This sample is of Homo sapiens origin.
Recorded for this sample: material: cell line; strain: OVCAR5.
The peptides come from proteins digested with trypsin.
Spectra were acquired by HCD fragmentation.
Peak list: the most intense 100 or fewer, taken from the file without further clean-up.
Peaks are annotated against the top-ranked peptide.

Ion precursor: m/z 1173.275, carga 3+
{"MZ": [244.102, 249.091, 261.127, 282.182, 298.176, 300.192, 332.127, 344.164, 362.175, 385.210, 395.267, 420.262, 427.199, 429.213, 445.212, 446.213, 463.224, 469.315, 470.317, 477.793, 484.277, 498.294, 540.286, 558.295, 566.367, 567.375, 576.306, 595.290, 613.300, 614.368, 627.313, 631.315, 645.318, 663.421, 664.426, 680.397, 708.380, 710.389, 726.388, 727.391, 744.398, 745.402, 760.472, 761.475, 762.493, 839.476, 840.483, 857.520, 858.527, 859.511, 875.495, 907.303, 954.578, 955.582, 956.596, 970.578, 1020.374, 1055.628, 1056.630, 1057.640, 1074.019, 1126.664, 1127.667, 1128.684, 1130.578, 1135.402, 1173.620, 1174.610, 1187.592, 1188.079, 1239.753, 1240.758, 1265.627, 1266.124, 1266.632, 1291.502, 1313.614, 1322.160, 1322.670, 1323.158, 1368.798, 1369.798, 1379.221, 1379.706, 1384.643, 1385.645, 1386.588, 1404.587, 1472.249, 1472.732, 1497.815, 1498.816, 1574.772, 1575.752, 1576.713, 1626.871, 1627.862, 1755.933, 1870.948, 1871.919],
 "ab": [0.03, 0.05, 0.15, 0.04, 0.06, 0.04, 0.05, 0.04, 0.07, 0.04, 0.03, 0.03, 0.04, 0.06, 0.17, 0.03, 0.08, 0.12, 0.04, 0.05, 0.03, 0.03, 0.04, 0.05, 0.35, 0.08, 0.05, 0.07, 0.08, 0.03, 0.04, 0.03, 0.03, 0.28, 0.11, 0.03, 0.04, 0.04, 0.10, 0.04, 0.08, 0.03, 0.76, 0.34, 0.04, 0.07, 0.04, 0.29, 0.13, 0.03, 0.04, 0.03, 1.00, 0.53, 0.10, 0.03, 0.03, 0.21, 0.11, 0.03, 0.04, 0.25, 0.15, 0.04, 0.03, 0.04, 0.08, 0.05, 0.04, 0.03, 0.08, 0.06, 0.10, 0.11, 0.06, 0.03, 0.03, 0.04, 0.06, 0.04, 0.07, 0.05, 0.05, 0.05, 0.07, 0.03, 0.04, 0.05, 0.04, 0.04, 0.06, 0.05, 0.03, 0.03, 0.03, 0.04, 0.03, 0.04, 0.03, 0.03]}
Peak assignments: y_4 at 469.315; y_5 at 566.367; y_6 at 663.421; y_7 at 760.472; y_8 at 857.520; y_9 at 954.578; y_9 2+ at 477.793; y_10 at 1055.628; y_11 at 1126.664; y_12 at 1239.753; y_13 at 1368.798; y_15 at 1626.871; y_16 at 1755.933; y_17 at 1870.948; y_22 2+ at 1187.592; y_24 2+ at 1265.627; y_25 2+ at 1322.160; b_2 at 261.127; b_3 at 362.175; b_4 at 463.224; b_5 at 576.306; b_8 at 875.495; b_3-CH4SO at 298.176; b_3-H2O at 344.164; b_4-H2O at 445.212; b_5-H2O at 558.295; b_7-H2O at 744.398; int M(ox)T at 249.091; int LSV-H2O at 282.182; int LSV at 300.192; int LGVD at 385.210; int PPPK at 420.262; int PPPPPK at 614.368; b_4-H2O 13C at 446.213; y_4 13C at 470.317; y_5 13C at 567.375; y_6 13C at 664.426; b_7-H2O 13C at 745.402; y_7 13C at 761.475; y_8 13C at 858.527; y_9 13C at 955.582; y_10 13C at 1056.630; y_10 13C2 at 1057.640; y_11 13C at 1127.667; y_12 13C at 1240.758; y_24 2+ 13C at 1266.124; y_24 2+ 13C2 at 1266.632; y_25 2+ 13C at 1322.670; y_13 13C at 1369.798; y_15 13C at 1627.862
Best hit: IM(ox)TTLSVLLGVDLGSMDEEEEIATPPPPPPPKK
Confidence: 99%
Other candidates: none close
Explained intensity: 75% | Bond coverage: 20 of 32 | Species: Homo sapiens | Neutral mass: 3516.803 Da | Order not shown by the fragments: I1-M2, S6-L8, G10-V11, D12-M16, P30-K33